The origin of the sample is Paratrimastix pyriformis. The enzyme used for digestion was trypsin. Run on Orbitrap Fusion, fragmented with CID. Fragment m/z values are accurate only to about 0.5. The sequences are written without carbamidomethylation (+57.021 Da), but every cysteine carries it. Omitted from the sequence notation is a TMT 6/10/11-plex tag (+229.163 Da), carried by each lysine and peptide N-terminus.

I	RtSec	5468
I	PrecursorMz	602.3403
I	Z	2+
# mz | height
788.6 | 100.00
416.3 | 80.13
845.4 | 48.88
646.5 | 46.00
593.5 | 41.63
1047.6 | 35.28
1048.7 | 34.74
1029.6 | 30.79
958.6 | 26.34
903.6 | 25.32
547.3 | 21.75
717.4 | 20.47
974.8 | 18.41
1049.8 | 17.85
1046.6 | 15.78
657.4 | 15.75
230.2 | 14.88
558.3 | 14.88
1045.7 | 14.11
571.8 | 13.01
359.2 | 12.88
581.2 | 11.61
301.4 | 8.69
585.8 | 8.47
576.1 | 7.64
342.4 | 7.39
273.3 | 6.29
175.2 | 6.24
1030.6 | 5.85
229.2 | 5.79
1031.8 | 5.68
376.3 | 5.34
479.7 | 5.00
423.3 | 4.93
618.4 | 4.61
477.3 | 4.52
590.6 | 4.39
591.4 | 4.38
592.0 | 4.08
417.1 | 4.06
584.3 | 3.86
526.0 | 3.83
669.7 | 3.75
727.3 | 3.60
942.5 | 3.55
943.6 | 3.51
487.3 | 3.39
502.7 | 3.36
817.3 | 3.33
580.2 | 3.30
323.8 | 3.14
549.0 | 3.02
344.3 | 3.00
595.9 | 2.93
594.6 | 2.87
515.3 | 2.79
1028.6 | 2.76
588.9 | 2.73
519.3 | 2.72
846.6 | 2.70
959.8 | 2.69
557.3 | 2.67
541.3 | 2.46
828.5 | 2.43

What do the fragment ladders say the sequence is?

The precursor, m/z 602.3403 with charge state 2+, has neutral mass 1202.666 Da.

Here is the y series, read from the C-terminus and starting from water plus a proton (19.018):
y1 175.2: +156.2 = R
y3 359.2: +184.0 = a gap that could be A + L/I, or P + S
y4 487.3: +128.1 = Q
y5 558.3: +71.0 = A
y6 657.4: +99.1 = V
y7 788.6: +131.2 = M
y8 903.6: +115.0 = D
MH+ - last y ion: 300.1 = A with the terminal +229.16

b ions, from the N-terminus, starting at a proton (1.007):
b1 301.4: +300.4 = A with the terminal +229.16
b2 416.3: +114.9 = D
b3 547.3: +131.0 = M
b4 646.5: +99.2 = V
b5 717.4: +70.9 = A
b6 845.4: +128.0 = Q
b7 958.6: +113.2 = L/I
b8 1029.6: +71.0 = A
The whole peptide (MH+ - H2O) lies 156.1 above the last b ion, matching R

The peptide in the match is ADMVAQLAR, at 1202.664 Da by calculation. Telling L from I takes more than these masses.

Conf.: 99%
Peak assignments:
175.2,y(1)
229.2,y(2)-NH3
273.3,a(1)
301.4,b(1)
342.4,y(3)-NH3
359.2,y(3)
416.3,b(2)
417.1,b(2) M+1
487.3,y(4)
519.3,a(3)
541.3,y(5)-NH3
547.3,b(3)
558.3,y(5)
593.5,p-H2O++
618.4,a(4)
646.5,b(4)
657.4,y(6)
717.4,b(5)
788.6,y(7)
828.5,b(6)-NH3
845.4,b(6)
846.6,b(6) M+1
903.6,y(8)
958.6,b(7)
1029.6,b(8)
1030.6,b(8) M+1